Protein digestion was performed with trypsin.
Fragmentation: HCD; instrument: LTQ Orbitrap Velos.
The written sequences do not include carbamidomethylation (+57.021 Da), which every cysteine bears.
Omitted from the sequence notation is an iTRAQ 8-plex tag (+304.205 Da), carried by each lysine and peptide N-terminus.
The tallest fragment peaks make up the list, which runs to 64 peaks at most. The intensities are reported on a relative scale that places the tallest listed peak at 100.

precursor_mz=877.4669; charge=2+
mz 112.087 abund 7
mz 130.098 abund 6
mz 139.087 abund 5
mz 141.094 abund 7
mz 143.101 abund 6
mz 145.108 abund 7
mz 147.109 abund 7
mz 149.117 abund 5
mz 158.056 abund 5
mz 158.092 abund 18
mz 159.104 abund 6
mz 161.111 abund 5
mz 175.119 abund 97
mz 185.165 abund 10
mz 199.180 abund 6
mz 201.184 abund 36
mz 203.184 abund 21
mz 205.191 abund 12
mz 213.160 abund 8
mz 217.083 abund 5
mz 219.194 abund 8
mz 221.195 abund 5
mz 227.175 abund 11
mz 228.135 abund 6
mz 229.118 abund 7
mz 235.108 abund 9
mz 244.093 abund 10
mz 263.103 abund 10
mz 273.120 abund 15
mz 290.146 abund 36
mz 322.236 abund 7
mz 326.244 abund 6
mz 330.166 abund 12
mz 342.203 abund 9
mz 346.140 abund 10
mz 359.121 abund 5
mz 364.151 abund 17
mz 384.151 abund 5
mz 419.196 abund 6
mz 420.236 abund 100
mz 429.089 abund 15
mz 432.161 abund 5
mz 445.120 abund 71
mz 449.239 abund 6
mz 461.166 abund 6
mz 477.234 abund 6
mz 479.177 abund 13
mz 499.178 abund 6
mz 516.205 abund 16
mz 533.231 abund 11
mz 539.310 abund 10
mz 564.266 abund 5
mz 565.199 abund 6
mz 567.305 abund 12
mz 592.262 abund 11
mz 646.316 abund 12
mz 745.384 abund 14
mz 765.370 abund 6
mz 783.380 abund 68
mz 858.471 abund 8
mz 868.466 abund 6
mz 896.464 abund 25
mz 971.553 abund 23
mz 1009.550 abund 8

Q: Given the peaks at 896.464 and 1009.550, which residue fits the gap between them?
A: For a gap of 113.086, the match is leucine or isoleucine (L/I), with residue mass 113.084.

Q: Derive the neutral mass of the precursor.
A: Taking the proton mass 1.00728 off the m/z and then multiplying by 2 gives 1752.919 Da.

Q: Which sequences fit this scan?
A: DFTDLIVINEDR [confident, 99%]

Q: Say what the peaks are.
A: 420.24: b1, 175.12: y1, 783.38: b4, 290.15: y2, 896.46: b5, 971.55: y8, 158.09: y1-NH3, 364.15: int. FTD, 516.21: y4-NH3, 273.12: y2-NH3, 745.38: y6, 330.17: int. TDL, 567.31: b2, 646.32: y5, 533.23: y4, 227.18: int. LI, 539.31: a2, 185.17: int. IV-CO, 346.14: int. FTD-H2O, 244.09: int. NE, 342.20: int. DLI, 858.47: y7, 213.16: int. IV, 1009.55: b6, 229.12: int. DL, 112.09: imm. R-NH3, 477.23: int. FTDL, 868.47: precursor-H2O^2, 199.18: int. LI-CO, 228.14: int. IN, 326.24: int. LIV, 765.37: b4-H2O, 217.08: int. TD, 359.12: int. NED

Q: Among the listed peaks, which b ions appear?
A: b1, b2, b4, b5 and b6.

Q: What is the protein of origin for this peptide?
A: Ribosome production factor 1 (Rpf1, Q5RJS9, Rattus norvegicus), residues 191 to 202; number of other genes with the same peptide: 1.

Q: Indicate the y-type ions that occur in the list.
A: y1, y2, y4, y5, y6, y7 and y8.

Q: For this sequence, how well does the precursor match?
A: Computed m/z 877.4673, giving -0.5 ppm error.